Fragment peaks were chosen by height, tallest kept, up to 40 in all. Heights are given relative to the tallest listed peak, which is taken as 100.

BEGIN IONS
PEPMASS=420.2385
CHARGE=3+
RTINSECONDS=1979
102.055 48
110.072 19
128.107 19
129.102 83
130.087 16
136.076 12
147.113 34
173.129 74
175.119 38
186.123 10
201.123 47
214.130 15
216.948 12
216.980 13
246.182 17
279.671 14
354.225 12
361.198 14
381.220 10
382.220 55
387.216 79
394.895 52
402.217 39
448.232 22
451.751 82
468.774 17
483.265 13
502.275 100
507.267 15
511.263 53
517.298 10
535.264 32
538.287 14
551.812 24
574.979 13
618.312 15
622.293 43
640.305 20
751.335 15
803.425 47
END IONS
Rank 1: KLDIKNEGDVK
Certainty: 0.75
Measured neutral mass: 1257.694 Da
Assigned peaks: 129.102 y1-H2O+, 451.751 y8++, 102.055 imm. E, 147.113 y1+, 246.182 y2+, 130.087 y1-NH3+, 507.267 b9++
Apparently also in the isolation window: RGPAEESSSWR, 3+, precursor 421.20. Ions: 175.119 y1+, 214.130 b2+, 361.198 y2+, 382.220 b4+, 448.232 y3+, 511.263 b5+, 535.264 y4+, 622.293 y5+, 640.305 b6+, 751.335 y6+

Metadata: The biological material was derived from Mus musculus. The sample: genotype: wild type; health: healthy. Digestion of the proteins employed trypsin. Acquisition: HCD on Q Exactive HF-X.